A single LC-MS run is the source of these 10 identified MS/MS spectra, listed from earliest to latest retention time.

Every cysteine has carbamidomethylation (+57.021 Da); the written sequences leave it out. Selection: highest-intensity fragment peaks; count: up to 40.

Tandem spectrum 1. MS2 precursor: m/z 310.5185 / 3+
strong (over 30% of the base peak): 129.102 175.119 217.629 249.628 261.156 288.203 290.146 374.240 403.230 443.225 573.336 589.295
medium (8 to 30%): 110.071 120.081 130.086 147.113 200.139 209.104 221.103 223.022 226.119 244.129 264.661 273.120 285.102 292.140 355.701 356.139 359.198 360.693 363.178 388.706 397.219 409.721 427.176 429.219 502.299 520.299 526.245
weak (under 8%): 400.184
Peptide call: AKQDIINK
Certainty: 99%
Formula: C40H72N12O13 | Precursor mass error: -0.5 ppm | Observed mass: 928.534 Da
Annotation: [(129.102, "y1-H2O"), (130.086, "y1-NH3"), (147.113, "y1"), (200.139, "b2"), (244.129, "y2-NH3"), (261.156, "y2"), (374.240, "y3"), (443.225, "b4")]

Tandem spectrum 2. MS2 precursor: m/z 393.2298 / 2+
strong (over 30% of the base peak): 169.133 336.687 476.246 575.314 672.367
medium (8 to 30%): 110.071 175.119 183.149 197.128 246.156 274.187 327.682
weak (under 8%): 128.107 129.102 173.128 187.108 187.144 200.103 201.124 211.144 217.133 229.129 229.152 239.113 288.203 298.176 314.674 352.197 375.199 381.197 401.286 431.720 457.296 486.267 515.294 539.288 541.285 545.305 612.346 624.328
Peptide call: IPVTEAR
Certainty: 99%
Formula: C34H60N10O11 | Precursor mass error: +0.9 ppm | Observed mass: 784.445 Da
Annotation: [(169.133, "internal PV-CO"), (173.128, "internal VT-CO"), (175.119, "y1"), (183.149, "a2"), (197.128, "internal PV"), (201.124, "internal VT"), (211.144, "b2"), (229.129, "y2-NH3"), (246.156, "y2"), (298.176, "internal PVT"), (327.682, "y6-H2O++"), (336.687, "y6++"), (375.199, "y3"), (476.246, "y4"), (575.314, "y5"), (672.367, "y6")]

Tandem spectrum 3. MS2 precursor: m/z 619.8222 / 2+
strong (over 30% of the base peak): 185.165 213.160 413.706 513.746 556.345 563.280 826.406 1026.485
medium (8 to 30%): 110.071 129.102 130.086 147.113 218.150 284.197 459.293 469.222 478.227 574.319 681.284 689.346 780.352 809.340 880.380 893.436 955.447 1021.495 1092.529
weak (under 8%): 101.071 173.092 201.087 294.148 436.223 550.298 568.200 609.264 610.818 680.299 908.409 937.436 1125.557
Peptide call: IVAEHDDLQAK
Certainty: 99%
Formula: C53H87N15O19 | Precursor mass error: -0.3 ppm | Observed mass: 1237.630 Da
Annotation: [(101.071, "immonium Q"), (110.071, "immonium H"), (129.102, "y1-H2O"), (130.086, "y1-NH3"), (147.113, "y1"), (173.092, "internal AE-CO"), (185.165, "a2"), (201.087, "internal AE"), (213.160, "b2"), (218.150, "y2"), (284.197, "b3"), (413.706, "y7++"), (459.293, "y4"), (469.222, "y8-H2O++"), (478.227, "y8++"), (513.746, "y9++"), (550.298, "b5"), (563.280, "y10++"), (574.319, "y5"), (610.818, "parent-H2O++"), (689.346, "y6"), (780.352, "b7"), (826.406, "y7"), (893.436, "b8"), (937.436, "y8-H2O"), (955.447, "y8"), (1021.495, "b9"), (1026.485, "y9"), (1092.529, "b10"), (1125.557, "y10")]

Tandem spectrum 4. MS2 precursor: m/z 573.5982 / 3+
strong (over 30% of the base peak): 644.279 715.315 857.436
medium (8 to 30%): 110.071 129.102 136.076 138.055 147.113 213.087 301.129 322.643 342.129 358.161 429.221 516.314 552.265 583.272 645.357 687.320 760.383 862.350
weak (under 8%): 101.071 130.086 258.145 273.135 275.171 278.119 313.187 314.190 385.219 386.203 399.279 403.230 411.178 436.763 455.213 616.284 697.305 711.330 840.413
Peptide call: HYQSGAAM[+15.9949]PDELQQK
Certainty: 99%
Formula: C72H111N21O26S | Precursor mass error: -0.1 ppm | Observed mass: 1717.773 Da
Annotation: [(101.071, "immonium Q"), (110.071, "immonium H"), (129.102, "y1-H2O"), (130.086, "y1-NH3"), (136.076, "immonium Y"), (147.113, "y1"), (213.087, "internal PD"), (258.145, "y2-NH3"), (273.135, "a2"), (275.171, "y2"), (278.119, "b5-H2O++"), (301.129, "b2"), (322.643, "b6++"), (342.129, "internal PDE"), (358.161, "b7++"), (385.219, "y3-H2O"), (386.203, "y3-NH3"), (403.230, "y3"), (411.178, "b3-H2O"), (429.221, "y7++"), (455.213, "internal PDEL"), (516.314, "y4"), (552.265, "parent-CH4SO+++"), (583.272, "internal PDELQ"), (616.284, "a6"), (644.279, "b6"), (645.357, "y5"), (687.320, "a7"), (697.305, "b7-H2O"), (711.330, "internal PDELQQ"), (715.315, "b7"), (760.383, "y6"), (840.413, "y7-NH3"), (857.436, "y7"), (862.350, "b8")]

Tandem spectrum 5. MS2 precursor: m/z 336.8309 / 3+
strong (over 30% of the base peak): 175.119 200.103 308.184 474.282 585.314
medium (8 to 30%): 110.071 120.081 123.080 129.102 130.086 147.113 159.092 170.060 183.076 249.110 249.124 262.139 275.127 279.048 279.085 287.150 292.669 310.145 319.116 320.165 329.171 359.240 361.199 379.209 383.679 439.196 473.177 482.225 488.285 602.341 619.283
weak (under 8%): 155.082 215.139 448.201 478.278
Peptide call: LEFHGYDK
Certainty: 99%
Formula: C47H65N11O14 | Precursor mass error: -0.4 ppm | Observed mass: 1007.471 Da
Annotation: [(110.071, "immonium H"), (120.081, "immonium F"), (129.102, "y1-H2O"), (130.086, "y1-NH3"), (147.113, "y1"), (215.139, "a2"), (262.139, "y2"), (310.145, "y5++"), (383.679, "y6++"), (439.196, "y7-H2O++"), (448.201, "y7++"), (473.177, "internal HGYD"), (482.225, "y4"), (619.283, "y5")]

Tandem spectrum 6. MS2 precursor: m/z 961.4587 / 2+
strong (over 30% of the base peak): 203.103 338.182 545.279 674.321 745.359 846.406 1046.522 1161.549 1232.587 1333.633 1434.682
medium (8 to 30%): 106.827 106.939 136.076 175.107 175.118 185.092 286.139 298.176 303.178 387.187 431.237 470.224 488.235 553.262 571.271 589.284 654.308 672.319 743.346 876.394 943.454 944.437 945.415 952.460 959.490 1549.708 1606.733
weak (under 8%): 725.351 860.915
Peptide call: TTLGDTTADSLTAENQQR
Certainty: 99%
Formula: C76H128N24O34 | Precursor mass error: +0.2 ppm | Observed mass: 1920.903 Da
Annotation: [(175.107, "a2"), (175.118, "y1"), (185.092, "b2-H2O"), (203.103, "b2"), (286.139, "internal LGD"), (298.176, "b3-H2O"), (303.178, "y2"), (387.187, "internal TLGD"), (431.237, "y3"), (470.224, "b5-H2O"), (488.235, "b5"), (545.279, "y4"), (571.271, "b6-H2O"), (589.284, "b6"), (672.319, "b7-H2O"), (674.321, "y5"), (745.359, "y6"), (846.406, "y7"), (876.394, "b9"), (945.415, "b10-H2O"), (952.460, "parent-H2O++"), (959.490, "y8"), (1046.522, "y9"), (1161.549, "y10"), (1232.587, "y11"), (1333.633, "y12"), (1434.682, "y13"), (1549.708, "y14"), (1606.733, "y15")]

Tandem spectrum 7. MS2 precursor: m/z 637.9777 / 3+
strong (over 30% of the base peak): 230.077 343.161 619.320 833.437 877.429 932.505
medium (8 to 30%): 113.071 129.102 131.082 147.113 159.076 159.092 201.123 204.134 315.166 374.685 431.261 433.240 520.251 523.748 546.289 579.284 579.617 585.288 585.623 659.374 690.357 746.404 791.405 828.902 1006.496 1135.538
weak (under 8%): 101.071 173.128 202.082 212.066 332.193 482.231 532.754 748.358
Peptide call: GTPGIDHVESQTAWTQGK
Certainty: 99%
Formula: C82H126N24O29 | Precursor mass error: -0.5 ppm | Observed mass: 1910.911 Da
Annotation: [(101.071, "immonium Q"), (129.102, "y1-H2O"), (131.082, "a2"), (147.113, "y1"), (159.076, "b2"), (159.092, "immonium W"), (204.134, "y2"), (315.166, "y3-NH3"), (332.193, "y3"), (433.240, "y4"), (520.251, "internal PGIDH"), (585.288, "y16+++"), (585.623, "y16+++ iso1"), (619.320, "y5"), (690.357, "y6"), (791.405, "y7"), (828.902, "y15++"), (877.429, "y16++"), (1006.496, "y9"), (1135.538, "y10")]

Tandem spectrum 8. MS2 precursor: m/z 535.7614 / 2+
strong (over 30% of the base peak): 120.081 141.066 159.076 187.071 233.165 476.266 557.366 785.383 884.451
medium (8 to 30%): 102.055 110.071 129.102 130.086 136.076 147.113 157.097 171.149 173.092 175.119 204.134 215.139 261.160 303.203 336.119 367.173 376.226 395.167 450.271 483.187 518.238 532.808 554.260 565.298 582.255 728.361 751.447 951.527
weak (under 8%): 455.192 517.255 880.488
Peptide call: GEVGYDFVGK
Certainty: 99%
Formula: C49H71N11O16 | Precursor mass error: +0.2 ppm | Observed mass: 1069.508 Da
Annotation: [(102.055, "immonium E"), (120.081, "immonium F"), (129.102, "y1-H2O"), (130.086, "y1-NH3"), (136.076, "immonium Y"), (147.113, "y1"), (157.097, "internal VG"), (159.076, "a2"), (187.071, "b2"), (204.134, "y2"), (303.203, "y3"), (336.119, "internal GYD"), (450.271, "y4"), (483.187, "internal GYDF"), (565.298, "y5"), (728.361, "y6"), (785.383, "y7"), (884.451, "y8")]

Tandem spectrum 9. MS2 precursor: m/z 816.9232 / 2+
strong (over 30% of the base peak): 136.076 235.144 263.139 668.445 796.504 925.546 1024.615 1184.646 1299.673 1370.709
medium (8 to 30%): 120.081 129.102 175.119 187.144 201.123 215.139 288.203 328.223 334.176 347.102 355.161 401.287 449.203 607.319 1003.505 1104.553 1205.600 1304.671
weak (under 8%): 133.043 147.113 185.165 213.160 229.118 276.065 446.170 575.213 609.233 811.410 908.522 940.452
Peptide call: YVADCVEQPAVLLR
Certainty: 99%
Formula: C72H117N19O22S | Precursor mass error: -1.4 ppm | Observed mass: 1631.832 Da
Annotation: [(133.043, "immonium C(cam)"), (136.076, "immonium Y"), (175.119, "y1"), (185.165, "internal VL-CO"), (201.123, "internal VE-CO"), (213.160, "internal VL"), (229.118, "internal VE"), (235.144, "a2"), (263.139, "b2"), (276.065, "internal DC"), (288.203, "y2"), (334.176, "b3"), (347.102, "internal ADC"), (355.161, "internal EQP"), (401.287, "y3"), (446.170, "internal VADC"), (449.203, "b4"), (609.233, "b5"), (668.445, "y6"), (796.504, "y7"), (908.522, "y8-NH3"), (925.546, "y8"), (1024.615, "y9"), (1184.646, "y10"), (1299.673, "y11"), (1370.709, "y12")]

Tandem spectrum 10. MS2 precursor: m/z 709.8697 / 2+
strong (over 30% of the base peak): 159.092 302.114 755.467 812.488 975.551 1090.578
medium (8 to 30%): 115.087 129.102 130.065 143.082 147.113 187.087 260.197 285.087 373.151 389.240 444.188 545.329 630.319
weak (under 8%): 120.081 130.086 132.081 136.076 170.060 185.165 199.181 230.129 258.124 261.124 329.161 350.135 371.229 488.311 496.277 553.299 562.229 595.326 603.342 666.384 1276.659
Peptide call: AAWDYGPLGVELK
Certainty: 99%
Formula: C67H99N15O19 | Precursor mass error: +0.5 ppm | Observed mass: 1417.725 Da
Annotation: [(115.087, "a2"), (129.102, "y1-H2O"), (130.086, "y1-NH3"), (136.076, "immonium Y"), (143.082, "b2"), (147.113, "y1"), (159.092, "immonium W"), (230.129, "internal AW-CO"), (258.124, "internal AW"), (260.197, "y2"), (302.114, "internal WD"), (329.161, "b3"), (371.229, "y3-H2O"), (373.151, "internal AWD"), (389.240, "y3"), (444.188, "b4"), (488.311, "y4"), (496.277, "internal PLGVE"), (545.329, "y5"), (630.319, "y11-NH3++"), (755.467, "y7"), (812.488, "y8"), (975.551, "y9"), (1090.578, "y10"), (1276.659, "y11")]

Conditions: The protease used was trypsin. Spectra were acquired by HCD fragmentation; the instrument was Orbitrap Exploris 480.